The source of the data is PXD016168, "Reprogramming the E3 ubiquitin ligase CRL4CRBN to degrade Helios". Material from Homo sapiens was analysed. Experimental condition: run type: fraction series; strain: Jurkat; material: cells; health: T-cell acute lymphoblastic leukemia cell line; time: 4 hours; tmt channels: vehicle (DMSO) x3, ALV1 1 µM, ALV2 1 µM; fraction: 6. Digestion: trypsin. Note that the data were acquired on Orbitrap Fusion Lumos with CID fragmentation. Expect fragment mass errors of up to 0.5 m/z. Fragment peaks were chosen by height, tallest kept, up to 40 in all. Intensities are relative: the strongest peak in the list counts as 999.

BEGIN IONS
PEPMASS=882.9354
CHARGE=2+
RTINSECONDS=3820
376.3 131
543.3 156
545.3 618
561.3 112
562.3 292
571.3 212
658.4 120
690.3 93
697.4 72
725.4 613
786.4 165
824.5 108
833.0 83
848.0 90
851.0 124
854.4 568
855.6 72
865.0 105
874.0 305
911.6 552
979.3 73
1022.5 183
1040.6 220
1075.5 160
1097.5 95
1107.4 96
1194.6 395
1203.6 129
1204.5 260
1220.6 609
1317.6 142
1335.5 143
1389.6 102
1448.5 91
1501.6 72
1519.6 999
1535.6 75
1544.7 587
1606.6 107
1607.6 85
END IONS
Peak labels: 543.3 y5-H2O+; 545.3 b3+; 561.3 y5+; 658.4 b4+; 690.3 y6+; 786.4 b5+; 874.0 precursor-H2O++; 979.3 y8+; 1075.5 b7+; 1107.4 y9+; 1203.6 y10-NH3+; 1204.5 b8+; 1220.6 y10+; 1317.6 b9+; 1335.5 y11+; 1448.5 y12+; 1501.6 b11-H2O+; 1519.6 b11+
First choice: [TMT6plex]-SLDIQC[Carbamidomethyl]EELSDAR
Chance of being right: 99%
Next best: none in contention
Chemical formula: C69[13C]4H122N19[15N]O28S
Calculated mass: 1763.8563 Da
Protein's organism: Homo sapiens
Neutral mass: 1763.856 Da
Specificity: one end was not made by the enzyme